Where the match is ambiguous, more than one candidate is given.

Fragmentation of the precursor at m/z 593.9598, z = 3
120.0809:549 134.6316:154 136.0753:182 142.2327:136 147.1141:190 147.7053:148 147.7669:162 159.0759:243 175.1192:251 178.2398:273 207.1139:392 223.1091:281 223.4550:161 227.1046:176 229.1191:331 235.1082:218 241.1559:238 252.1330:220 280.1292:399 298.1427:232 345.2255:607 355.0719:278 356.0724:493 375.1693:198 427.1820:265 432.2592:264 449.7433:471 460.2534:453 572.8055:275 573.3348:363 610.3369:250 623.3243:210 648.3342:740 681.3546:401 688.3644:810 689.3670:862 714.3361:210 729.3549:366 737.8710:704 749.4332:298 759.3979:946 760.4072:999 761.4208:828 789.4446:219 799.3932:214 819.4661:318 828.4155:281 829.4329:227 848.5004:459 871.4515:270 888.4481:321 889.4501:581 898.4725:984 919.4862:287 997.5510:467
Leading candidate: ASFNDTFVHITDISGR
Conf.: 99%
Alternative assignments: none in contention
Chemical formula: C78H118N22O26
Calculated monoisotopic mass: 1778.8588 Da
Explained intensity: 30%
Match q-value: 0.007
Specificity: one end was not made by the enzyme
Stretches of unproven order: A1-S2, N4-D5, T11-D12, I13-G15
What each peak is:
immonium F	120.0809
b(2)	159.0759
y(1)	175.1192
y(4)	432.2592
y(8)^2	449.7433
y(10)^2	572.8055
y(11)^2	623.3243
y(6)	648.3342
y(13)-17^2	729.3549
y(13)^2	737.8710
y(7)	761.4208
y(8)	898.4725
y(9)	997.5510

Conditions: Biological source: Caenorhabditis elegans. The study asks how two protective Pseudomonas isolates from the natural C. elegans microbiota change the host proteome. Wild-type worms were raised on peptone-free medium plates with lawns of P. lurida MYb11, P. fluorescens MYb115 or the control E. coli OP50, and were harvested as young adults, with four biological replicates per diet. Sample details: material: whole body; genotype: wild type; treatment: Escherichia coli OP50 (control); time: 12 h post L4 (young adult); medium: peptone-free medium plates. Cleaved with trypsin. Spectra were recorded on Orbitrap Fusion Lumos using HCD fragmentation.